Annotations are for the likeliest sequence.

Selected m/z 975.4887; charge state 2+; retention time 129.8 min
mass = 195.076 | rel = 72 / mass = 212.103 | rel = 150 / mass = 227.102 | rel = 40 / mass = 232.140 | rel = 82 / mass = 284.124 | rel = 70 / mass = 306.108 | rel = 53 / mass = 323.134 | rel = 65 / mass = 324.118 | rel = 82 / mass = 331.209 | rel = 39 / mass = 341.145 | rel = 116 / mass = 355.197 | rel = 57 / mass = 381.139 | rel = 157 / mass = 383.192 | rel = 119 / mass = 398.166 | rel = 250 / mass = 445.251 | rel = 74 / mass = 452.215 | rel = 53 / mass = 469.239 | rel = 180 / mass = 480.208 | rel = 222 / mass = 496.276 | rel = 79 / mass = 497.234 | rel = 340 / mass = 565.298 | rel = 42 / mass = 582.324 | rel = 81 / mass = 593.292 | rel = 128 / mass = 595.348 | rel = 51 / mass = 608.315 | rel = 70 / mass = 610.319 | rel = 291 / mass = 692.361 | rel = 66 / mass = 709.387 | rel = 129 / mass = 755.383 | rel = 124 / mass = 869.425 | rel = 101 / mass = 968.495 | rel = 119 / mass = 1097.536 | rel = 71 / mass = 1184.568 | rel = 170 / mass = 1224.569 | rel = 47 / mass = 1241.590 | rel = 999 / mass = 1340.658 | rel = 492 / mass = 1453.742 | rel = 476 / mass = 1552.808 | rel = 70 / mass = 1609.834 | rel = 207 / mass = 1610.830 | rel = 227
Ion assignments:
mz,ion
232.14,y2
331.21,y3
445.25,y4
608.32,y5
755.38,y6
869.43,y7
968.50,y8
1097.54,y9
1184.57,y10
1241.59,y11
1340.66,y12
1453.74,y13
1552.81,y14
1609.83,y15
212.10,b2
341.15,b3
398.17,b4
497.23,b5
610.32,b6
709.39,b7
1224.57,y11-NH3
195.08,b2-NH3
323.13,b3-H2O
324.12,b3-NH3
381.14,b4-NH3
480.21,b5-NH3
593.29,b6-NH3
692.36,b7-NH3
469.24,a5
582.32,a6
227.10,internal-PE
284.12,internal-PEG
383.19,internal-PEGV
496.28,internal-PEGVL
595.35,internal-PEGVLV
1610.83,y15 iso1
First choice: NPEGVLVGSEVNFYNVGR (near certain)
Mods: none | Formula: C86H132N24O28 | Theoretical neutral mass: 1948.9643 Da | Precursor mass error: -0.7 ppm | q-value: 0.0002 | Protein: Alkyl hydroperoxide reductase C (ahpC1, O66779) | Residues: 144-161 | Taxon: Aquifex aeolicus | Precursor neutral mass: 1948.963 Da | Residues the ladder does not order: N1-P2, G17-R18

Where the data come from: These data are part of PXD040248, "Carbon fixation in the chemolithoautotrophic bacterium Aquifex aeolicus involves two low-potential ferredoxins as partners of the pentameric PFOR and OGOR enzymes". The sample material stems from Aquifex aeolicus. Digested with trypsin. Instrument = Q Exactive; fragmentation = HCD.